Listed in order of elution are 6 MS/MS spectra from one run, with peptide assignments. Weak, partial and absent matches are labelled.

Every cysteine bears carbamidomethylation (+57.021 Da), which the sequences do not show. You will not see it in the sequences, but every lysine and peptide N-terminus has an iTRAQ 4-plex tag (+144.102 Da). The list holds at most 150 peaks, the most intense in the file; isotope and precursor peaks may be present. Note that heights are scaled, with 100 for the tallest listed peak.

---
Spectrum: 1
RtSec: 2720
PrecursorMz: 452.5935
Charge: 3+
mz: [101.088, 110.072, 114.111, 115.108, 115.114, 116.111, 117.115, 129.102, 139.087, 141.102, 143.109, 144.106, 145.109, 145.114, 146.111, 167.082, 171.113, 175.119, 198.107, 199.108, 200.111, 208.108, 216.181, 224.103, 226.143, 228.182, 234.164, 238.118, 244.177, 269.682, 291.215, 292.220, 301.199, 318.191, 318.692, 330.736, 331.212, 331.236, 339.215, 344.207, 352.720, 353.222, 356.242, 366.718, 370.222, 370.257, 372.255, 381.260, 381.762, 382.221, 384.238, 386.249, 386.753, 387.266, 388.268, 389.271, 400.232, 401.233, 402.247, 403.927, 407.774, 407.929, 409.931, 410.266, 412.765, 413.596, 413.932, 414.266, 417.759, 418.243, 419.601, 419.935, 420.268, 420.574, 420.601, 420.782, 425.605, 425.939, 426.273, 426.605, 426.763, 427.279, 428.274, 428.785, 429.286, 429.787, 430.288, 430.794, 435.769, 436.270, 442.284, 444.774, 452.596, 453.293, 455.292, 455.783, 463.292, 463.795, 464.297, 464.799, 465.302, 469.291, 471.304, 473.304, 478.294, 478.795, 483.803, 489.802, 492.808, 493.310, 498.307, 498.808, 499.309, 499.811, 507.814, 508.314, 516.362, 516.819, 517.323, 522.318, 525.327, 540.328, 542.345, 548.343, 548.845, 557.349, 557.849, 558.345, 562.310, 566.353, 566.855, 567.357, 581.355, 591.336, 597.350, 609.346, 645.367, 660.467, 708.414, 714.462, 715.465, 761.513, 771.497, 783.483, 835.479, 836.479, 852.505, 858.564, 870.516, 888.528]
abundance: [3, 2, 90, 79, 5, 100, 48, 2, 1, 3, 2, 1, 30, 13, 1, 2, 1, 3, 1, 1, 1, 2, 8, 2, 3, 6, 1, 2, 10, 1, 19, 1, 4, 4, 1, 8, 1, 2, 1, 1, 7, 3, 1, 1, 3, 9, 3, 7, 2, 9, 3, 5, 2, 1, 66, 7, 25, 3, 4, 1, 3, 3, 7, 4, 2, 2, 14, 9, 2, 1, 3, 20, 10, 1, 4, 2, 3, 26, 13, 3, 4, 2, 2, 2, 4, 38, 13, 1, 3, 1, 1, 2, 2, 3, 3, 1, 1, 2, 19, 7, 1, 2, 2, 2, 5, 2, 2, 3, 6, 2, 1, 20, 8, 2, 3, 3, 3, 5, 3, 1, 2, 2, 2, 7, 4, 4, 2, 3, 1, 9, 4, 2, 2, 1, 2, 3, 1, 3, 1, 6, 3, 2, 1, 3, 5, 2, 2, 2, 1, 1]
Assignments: 116.111 is reporter ion; 114.111 is reporter ion; 115.108 is reporter ion; 388.268 is y2; 117.115 is reporter ion; 429.787 is y5++; 145.109 is whole tag; 400.232 is b3-H3PO4; 419.935 is precursor-H3PO4+++; 464.297 is y6-H3PO4++; 291.215 is y1; 430.288 is y5++ 13C; 420.268 is precursor-H3PO4+++ 13C; 244.177 is b1; 370.257 is y2-H2O; 330.736 is y3++; 216.181 is a1; 381.260 is y4++; 464.799 is y6-H3PO4++ 13C; 389.271 is y2 13C; 115.114 is reporter ion; 420.601 is precursor-H3PO4+++ 13C2; 435.769 is b6-H3PO4++; 507.814 is y7-H3PO4++; 372.255 is y4-H2O++; 401.233 is b3-H3PO4 13C; 453.293 is int(PTK-H2O); 660.467 is y3; 508.314 is y7-H3PO4++ 13C; 761.513 is y4; 858.564 is y5; 420.782 is y5-H2O++; 471.304 is int(PTK); 331.236 is y3++ 13C; 452.596 is precursor+++; 381.762 is y4++ 13C; 465.302 is y6-H3PO4++ 13C2; 146.111 is whole tag 13C; 199.108 is int(PT); 331.212 is b2; 430.794 is y5++ 13C2; 292.220 is y1 13C; 436.270 is b6-H3PO4++ 13C; 171.113 is int(PT-CO)
ID: VSS[Phospho]PTKPK
Probability: 98%

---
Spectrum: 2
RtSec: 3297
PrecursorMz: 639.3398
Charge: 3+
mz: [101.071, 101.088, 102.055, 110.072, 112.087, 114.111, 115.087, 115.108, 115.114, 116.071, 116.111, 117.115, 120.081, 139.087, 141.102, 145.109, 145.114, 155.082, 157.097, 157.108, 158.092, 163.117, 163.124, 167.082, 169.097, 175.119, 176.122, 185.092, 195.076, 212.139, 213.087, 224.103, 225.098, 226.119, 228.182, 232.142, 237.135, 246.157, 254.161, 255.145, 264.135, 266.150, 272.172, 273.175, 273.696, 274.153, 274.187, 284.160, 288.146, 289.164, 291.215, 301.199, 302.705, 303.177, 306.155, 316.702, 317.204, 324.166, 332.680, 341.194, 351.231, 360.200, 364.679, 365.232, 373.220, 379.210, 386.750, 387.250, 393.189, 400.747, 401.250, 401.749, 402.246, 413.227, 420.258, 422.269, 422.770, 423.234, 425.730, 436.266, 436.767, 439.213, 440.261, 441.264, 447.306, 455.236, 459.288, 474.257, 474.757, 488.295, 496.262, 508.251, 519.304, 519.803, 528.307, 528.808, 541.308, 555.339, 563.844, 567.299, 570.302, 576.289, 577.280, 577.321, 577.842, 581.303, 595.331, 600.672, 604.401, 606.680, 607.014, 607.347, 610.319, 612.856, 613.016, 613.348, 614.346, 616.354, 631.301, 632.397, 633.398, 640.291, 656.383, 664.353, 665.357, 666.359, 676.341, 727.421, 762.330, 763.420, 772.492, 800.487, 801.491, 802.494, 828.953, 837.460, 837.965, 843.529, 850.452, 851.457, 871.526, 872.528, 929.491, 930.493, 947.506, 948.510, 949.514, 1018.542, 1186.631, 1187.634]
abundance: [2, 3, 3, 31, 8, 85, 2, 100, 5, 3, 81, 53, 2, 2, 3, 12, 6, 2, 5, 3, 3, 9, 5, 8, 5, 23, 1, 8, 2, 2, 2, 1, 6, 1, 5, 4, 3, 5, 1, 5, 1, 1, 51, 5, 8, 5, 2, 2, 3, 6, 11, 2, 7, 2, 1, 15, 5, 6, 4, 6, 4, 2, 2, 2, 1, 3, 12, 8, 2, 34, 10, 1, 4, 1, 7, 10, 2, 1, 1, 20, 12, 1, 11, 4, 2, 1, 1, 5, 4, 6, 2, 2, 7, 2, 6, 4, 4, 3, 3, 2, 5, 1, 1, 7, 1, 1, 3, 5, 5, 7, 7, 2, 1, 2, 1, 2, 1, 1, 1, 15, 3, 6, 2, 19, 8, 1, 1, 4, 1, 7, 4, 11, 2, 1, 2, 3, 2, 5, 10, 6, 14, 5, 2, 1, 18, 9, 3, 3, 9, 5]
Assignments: 115.108 is reporter ion; 114.111 is reporter ion; 116.111 is reporter ion; 117.115 is reporter ion; 272.172 is y2; 400.747 is b5++; 110.072 is imm(H); 175.119 is y1; 436.266 is b6++; 664.353 is y6-H3PO4; 947.506 is y9-H3PO4; 316.702 is b3++; 632.397 is b3; 871.526 is b6; 436.767 is b6++ 13C; 145.109 is whole tag; 440.261 is y4-H3PO4; 800.487 is b5; 850.452 is y8-H3PO4; 401.250 is b5++ 13C; 1186.631 is y12-H3PO4; 948.510 is y9-H3PO4 13C; 387.250 is int(NK); 665.357 is y6-H3PO4 13C; 167.082 is int(PS-H2O); 112.087 is imm(R-NH3); 185.092 is int(PS); 763.420 is y7-H3PO4; 607.014 is precursor-H3PO4+++ 13C; 577.321 is y5-H3PO4; 606.680 is precursor-H3PO4+++; 519.304 is b8-H2O++; 528.307 is b8++; 851.457 is y8-H3PO4 13C; 225.098 is int(SH); 341.194 is y3-H3PO4; 324.166 is int(VSH); 289.164 is y5-H3PO4++; 872.528 is b6 13C; 255.145 is y2-NH3; 115.114 is reporter ion; 246.157 is b1; 157.097 is int(PS-CO); 273.175 is y2 13C; 1187.634 is y12-H3PO4 13C; 169.097 is int(PA); 317.204 is b3++ 13C; 843.529 is a6; 474.257 is y9-H3PO4++; 604.401 is a3; 332.680 is y6-H3PO4++; 474.757 is y9-H3PO4++ 13C; 528.808 is b8++ 13C; 772.492 is a5; 441.264 is y4-H3PO4 13C; 158.092 is y1-NH3; 633.398 is b3 13C; 141.102 is int(PA-CO); 1018.542 is y10-H3PO4; 949.514 is y9-H3PO4 13C2; 555.339 is int(NKPA); 157.108 is y1-H2O; 237.135 is int(HV); 801.491 is b5 13C; 365.232 is b4++; 519.803 is b8-H2O++ 13C; 508.251 is int(PSVSH); 360.200 is b2; 284.160 is int(PSV); 607.347 is precursor-H3PO4+++ 13C2; 802.494 is b5 13C2; 254.161 is y2-H2O; 266.150 is int(PSV-H2O); 425.730 is y8-H3PO4++; 423.234 is int(VSHV); 666.359 is y6-H3PO4 13C2; 176.122 is y1 13C; 577.842 is b9++; 306.155 is int(VSH-H2O); 401.749 is b5++ 13C2; 762.330 is y6
ID: TNKPAAPSVSHVS[Phospho]PR
Probability: 99%

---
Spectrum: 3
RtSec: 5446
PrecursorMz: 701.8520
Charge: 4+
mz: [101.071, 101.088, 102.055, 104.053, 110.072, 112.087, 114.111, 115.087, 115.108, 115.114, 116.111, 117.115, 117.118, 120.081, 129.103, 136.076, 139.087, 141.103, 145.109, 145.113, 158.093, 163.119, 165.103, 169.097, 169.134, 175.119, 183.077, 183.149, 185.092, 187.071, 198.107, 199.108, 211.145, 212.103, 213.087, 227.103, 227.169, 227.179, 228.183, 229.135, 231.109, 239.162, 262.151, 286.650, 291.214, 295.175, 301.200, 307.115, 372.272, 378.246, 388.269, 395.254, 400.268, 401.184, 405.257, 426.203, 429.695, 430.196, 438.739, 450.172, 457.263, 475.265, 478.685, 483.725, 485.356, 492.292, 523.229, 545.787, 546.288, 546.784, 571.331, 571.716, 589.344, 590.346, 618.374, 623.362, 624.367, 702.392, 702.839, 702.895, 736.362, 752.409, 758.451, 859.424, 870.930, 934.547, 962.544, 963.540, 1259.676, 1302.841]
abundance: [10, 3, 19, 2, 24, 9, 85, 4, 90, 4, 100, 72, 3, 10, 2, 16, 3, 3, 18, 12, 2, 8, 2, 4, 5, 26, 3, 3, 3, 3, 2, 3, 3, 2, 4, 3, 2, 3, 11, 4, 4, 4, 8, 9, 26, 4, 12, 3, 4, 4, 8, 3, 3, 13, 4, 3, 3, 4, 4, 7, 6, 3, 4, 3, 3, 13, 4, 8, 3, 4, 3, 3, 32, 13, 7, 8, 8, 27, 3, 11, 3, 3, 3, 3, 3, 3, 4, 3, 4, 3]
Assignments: 116.111 is reporter ion; 115.108 is reporter ion; 114.111 is reporter ion; 117.115 is reporter ion; 589.344 is y4; 291.214 is y1; 102.055 is imm(E); 145.109 is whole tag; 136.076 is imm(Y); 401.184 is b7-H3PO4++; 492.292 is y3; 590.346 is y4 13C; 112.087 is imm(R-NH3); 286.650 is b4-H3PO4++; 450.172 is b7++; 457.263 is b3-H3PO4; 115.114 is reporter ion; 295.175 is y4++; 229.135 is b3-H3PO4++; 405.257 is y2; 962.544 is y7; 478.685 is b8++; 963.540 is y7 13C; 752.409 is y5; 117.118 is reporter ion; 571.331 is y4-H2O; 571.716 is b10++; 485.356 is int(LVK); 475.265 is y3-NH3; 429.695 is b8-H3PO4++
ID: RSS[Phospho]DGGDGEGSELVKPLYPSNK
Probability: 65%
Competing matches: RS[Phospho]SDGGDGEGSELVKPLYPSNK - 30%

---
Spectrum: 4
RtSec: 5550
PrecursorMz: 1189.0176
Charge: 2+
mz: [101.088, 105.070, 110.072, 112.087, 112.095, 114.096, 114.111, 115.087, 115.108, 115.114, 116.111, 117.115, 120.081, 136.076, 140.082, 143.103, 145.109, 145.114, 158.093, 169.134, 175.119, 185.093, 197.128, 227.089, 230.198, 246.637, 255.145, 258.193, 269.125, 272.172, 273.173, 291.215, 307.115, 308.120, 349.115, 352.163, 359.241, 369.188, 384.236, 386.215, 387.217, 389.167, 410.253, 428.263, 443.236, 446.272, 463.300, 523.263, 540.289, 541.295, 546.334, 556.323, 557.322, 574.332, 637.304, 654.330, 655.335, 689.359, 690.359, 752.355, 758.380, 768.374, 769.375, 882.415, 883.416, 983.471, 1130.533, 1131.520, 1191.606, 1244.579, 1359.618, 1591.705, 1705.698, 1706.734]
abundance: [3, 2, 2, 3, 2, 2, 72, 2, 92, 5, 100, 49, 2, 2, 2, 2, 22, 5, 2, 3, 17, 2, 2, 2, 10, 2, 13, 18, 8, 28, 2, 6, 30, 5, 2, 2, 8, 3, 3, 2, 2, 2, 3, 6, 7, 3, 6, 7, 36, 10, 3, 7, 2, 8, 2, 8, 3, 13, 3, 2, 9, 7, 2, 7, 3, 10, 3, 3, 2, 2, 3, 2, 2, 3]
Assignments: 116.111 is reporter ion; 115.108 is reporter ion; 114.111 is reporter ion; 117.115 is reporter ion; 540.289 is y5; 272.172 is y2; 145.109 is whole tag; 258.193 is b1; 175.119 is y1; 255.145 is y2-NH3; 689.359 is b5; 230.198 is a1; 983.471 is y9; 541.295 is y5 13C; 758.380 is b6-H3PO4; 359.241 is b2; 574.332 is b4; 654.330 is y6; 269.125 is int(NPG); 443.236 is y4; 768.374 is y7; 523.263 is y5-NH3; 882.415 is y8; 556.323 is b4-H2O; 428.263 is b3-H2O; 115.114 is reporter ion; 883.416 is y8 13C; 369.188 is y3-NH3; 446.272 is b3; 546.334 is a4; 1130.533 is y10; 112.087 is imm(R-NH3); 655.335 is y6 13C; 690.359 is b5 13C; 637.304 is y6-NH3; 386.215 is y3; 769.375 is y7 13C; 1705.698 is b13-H2O; 158.093 is y1-NH3; 1244.579 is y11; 120.081 is imm(F); 273.173 is y2 13C; 557.322 is b4-H2O 13C; 136.076 is imm(Y)
ID: LTSQDS[Phospho]YNNFTNNNPGNPR
Probability: 98%

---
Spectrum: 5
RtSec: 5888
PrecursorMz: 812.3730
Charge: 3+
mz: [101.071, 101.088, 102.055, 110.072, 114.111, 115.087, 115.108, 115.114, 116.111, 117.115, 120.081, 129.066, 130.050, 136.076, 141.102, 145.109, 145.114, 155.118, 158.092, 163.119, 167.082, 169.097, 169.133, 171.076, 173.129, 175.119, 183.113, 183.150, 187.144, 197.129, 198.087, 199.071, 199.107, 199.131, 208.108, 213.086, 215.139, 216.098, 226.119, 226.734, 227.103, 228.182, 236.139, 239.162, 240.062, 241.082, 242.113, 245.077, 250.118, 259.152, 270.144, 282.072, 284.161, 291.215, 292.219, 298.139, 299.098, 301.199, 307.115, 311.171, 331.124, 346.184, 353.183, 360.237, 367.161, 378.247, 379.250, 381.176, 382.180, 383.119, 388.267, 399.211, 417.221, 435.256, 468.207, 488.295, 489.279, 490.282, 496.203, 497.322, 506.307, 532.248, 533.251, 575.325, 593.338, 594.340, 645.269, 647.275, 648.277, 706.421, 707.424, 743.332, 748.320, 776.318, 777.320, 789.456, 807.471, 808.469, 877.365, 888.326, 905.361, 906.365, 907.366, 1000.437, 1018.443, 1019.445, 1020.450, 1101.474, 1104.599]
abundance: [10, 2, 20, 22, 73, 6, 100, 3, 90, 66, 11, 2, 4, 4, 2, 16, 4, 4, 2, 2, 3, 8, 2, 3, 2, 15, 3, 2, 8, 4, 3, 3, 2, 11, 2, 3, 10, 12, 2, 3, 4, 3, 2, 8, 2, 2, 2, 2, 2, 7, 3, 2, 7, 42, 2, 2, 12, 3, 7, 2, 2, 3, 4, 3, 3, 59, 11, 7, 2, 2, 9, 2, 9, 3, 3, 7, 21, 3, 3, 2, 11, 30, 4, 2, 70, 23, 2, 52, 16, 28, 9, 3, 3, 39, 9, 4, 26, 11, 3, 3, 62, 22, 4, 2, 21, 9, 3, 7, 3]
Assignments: 115.108 is reporter ion; 116.111 is reporter ion; 114.111 is reporter ion; 593.338 is y4; 117.115 is reporter ion; 905.361 is b7; 378.247 is y2; 647.275 is b5; 291.215 is y1; 776.318 is b6; 532.248 is b4; 706.421 is y5; 807.471 is y6; 594.340 is y4 13C; 906.365 is b7 13C; 489.279 is y3-NH3; 1018.443 is b8; 102.055 is imm(E); 648.277 is b5 13C; 145.109 is whole tag; 216.098 is int(TN); 808.469 is y6 13C; 379.250 is y2 13C; 506.307 is y3; 101.071 is imm(Q); 215.139 is int(LT); 1019.445 is b8 13C; 777.320 is b6 13C; 417.221 is b3; 707.424 is y5 13C; 187.144 is int(LT-CO); 488.295 is y3-H2O; 259.152 is b1; 1101.474 is b9-H2O; 533.251 is b4 13C; 907.366 is b7 13C2; 197.129 is int(LT-H2O); 789.456 is y6-H2O; 346.184 is b2; 198.087 is int(TN-H2O); 877.365 is a7; 888.326 is b7-NH3; 360.237 is y2-H2O; 490.282 is y3-NH3 13C; 1020.450 is b8 13C2; 1104.599 is y9-H3PO4; 115.114 is reporter ion; 748.320 is a6; 1000.437 is b8-H2O; 399.211 is b3-H2O; 575.325 is y4-H2O; 331.124 is int(TND); 292.219 is y1 13C; 245.077 is int(DE)
ID: NSADDEELTNDS[Phospho]LTLSQSK
Probability: 60%
Competing matches: NSADDEELT[Phospho]NDSLTLSQSK - 35%

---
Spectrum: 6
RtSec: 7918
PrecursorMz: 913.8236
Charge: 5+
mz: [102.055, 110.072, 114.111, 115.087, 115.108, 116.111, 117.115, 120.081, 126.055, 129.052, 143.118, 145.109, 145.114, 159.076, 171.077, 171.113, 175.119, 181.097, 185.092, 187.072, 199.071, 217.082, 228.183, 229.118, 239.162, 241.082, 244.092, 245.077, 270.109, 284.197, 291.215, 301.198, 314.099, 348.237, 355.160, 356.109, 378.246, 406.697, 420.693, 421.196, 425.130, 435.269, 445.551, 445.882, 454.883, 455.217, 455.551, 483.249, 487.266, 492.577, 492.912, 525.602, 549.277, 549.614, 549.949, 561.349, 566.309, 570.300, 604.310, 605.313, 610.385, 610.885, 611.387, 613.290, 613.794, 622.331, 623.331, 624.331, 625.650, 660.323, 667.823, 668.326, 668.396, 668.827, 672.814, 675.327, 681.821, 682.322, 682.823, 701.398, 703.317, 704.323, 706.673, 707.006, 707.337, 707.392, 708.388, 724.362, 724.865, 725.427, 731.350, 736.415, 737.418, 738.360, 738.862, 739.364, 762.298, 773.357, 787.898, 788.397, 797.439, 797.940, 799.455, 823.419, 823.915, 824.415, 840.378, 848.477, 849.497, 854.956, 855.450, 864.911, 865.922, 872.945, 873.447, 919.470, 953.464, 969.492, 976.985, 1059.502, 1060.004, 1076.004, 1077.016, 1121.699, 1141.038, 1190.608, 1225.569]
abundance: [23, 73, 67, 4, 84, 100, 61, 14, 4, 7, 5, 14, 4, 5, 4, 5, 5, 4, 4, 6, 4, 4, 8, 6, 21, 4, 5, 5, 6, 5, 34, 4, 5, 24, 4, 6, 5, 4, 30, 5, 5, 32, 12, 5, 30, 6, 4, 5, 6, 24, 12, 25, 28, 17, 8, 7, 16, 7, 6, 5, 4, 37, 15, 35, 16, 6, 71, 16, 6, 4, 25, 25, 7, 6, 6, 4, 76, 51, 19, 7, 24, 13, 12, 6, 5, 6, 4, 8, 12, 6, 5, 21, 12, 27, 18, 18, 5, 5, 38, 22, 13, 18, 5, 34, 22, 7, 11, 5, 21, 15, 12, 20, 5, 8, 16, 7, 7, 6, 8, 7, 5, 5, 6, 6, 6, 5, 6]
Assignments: 116.111 is reporter ion; 115.108 is reporter ion; 110.072 is imm(H); 623.331 is y5; 114.111 is reporter ion; 117.115 is reporter ion; 610.885 is y9++; 291.215 is y1; 435.269 is y3; 549.277 is y4-NH3; 348.237 is y2; 102.055 is imm(E); 849.497 is y7; 736.415 is y6; 797.940 is y12++ 13C; 624.331 is y5 13C; 566.309 is y4; 854.956 is y13++; 611.387 is y9++ 13C; 145.109 is whole tag; 797.439 is y12++; 737.418 is y6 13C; 855.450 is y13++ 13C; 976.985 is y15++; 561.349 is y8++; 668.396 is y10++; 919.470 is y14++; 570.300 is y13+++; 1121.699 is y8; 1141.038 is y18-NH3++; 284.197 is int(LVA)
ID: CGS[Phospho]GPVHISGQHLVAVEEDAESEDEDEEDVKLLGMSGK
Probability: 50%
Competing matches: CGSGPVHIS[Phospho]GQHLVAVEEDAESEDEDEEDVKLLGMSGK - 20%; CGSGPVHISGQHLVAVEEDAES[Phospho]EDEDEEDVKLLGMSGK - 15%

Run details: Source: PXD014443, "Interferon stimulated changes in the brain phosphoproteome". The sample comes from Mus musculus. Experimental condition: material: primary astrocytes; extract: singly phosphorylated peptides; fraction: 2. Proteolysis: trypsin. For these measurements the instrument was Q Exactive.